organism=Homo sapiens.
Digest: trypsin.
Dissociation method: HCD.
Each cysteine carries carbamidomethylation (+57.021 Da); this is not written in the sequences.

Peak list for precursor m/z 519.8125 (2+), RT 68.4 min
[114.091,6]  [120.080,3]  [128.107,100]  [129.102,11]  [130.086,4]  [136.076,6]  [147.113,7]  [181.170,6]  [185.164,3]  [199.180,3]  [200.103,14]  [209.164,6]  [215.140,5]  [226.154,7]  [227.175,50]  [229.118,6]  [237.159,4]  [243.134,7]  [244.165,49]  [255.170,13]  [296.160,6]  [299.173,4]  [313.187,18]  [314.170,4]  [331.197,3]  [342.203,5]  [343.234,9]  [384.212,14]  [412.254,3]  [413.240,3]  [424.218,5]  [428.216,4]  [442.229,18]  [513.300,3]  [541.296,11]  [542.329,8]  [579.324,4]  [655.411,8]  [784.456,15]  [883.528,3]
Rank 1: [Acetyl]-LVEIAQVPK (high)
Elemental formula: C48H83N11O14; Calculated mass: 1037.6121 Da; Bonds covered: 7 of 8; Protein match: UTP--glucose-1-phosphate uridylyltransferase (UGP2, Q16851); Residues: 304-312; Protein's organism: Homo sapiens
Fragment assignments: a1+ at 128.107; y1-H2O+ at 129.102; y1-NH3+ at 130.086; y1+ at 147.113; internal-AQ at 200.103; internal-EI-CO at 215.140; y2-H2O+ at 226.154; a2+ at 227.175; internal-VE at 229.118; b2-H2O+ at 237.159; internal-EI at 243.134; y2+ at 244.165; b2+ at 255.170; internal-EIA-H2O at 296.160; internal-AQV at 299.173; internal-IAQ at 313.187; internal-EIA at 314.170; internal-VEI at 342.203; y3+ at 343.234; b3+ at 384.212; internal-IAQV at 412.254; internal-VEIA at 413.240; internal-EIAQ at 442.229; y5+ at 542.329; y6+ at 655.411; y7+ at 784.456; y8+ at 883.528